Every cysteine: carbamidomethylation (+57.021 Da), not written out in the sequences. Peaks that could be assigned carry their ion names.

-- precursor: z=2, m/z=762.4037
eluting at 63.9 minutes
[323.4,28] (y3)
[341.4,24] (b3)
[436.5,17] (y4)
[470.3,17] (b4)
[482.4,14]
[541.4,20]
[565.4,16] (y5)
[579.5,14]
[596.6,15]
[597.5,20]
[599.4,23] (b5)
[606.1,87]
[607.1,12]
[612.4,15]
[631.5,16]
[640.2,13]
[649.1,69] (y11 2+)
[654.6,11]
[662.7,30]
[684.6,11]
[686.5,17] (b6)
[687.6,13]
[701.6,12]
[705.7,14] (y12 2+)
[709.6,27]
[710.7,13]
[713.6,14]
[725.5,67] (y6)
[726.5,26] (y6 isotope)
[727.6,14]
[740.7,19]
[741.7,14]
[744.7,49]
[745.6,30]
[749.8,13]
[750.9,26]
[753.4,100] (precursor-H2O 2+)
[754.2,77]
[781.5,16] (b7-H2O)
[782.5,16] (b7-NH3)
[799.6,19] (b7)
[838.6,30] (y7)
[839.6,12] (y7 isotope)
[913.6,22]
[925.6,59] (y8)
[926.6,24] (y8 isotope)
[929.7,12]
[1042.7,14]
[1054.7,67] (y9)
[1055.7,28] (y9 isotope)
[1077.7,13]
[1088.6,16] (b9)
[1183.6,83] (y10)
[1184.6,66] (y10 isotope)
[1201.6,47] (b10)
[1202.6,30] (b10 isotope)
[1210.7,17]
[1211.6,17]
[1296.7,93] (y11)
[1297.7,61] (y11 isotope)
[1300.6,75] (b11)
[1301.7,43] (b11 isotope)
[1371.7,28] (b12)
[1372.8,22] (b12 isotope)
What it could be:
1. NILEESLCELVAK[Label:13C(6)], 0.99
Modifications: a heavy SILAC label on K13; Elemental formula: C59[13C]6H112N16O23S; Calculated monoisotopic mass: 1522.8008 Da; Error: -5.2 ppm; Bond coverage: 12 of 12; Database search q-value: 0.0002; Protein: DNA-dependent protein kinase catalytic subunit (PRKDC, P78527); Protein's organism: Homo sapiens; Observed mass: 1522.793 Da

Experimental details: The sample comes from Homo sapiens. Digestion protease: trypsin. Measured on LTQ Orbitrap Velos (CID). Fragments were measured at unit resolution, so match them within 0.5 m/z.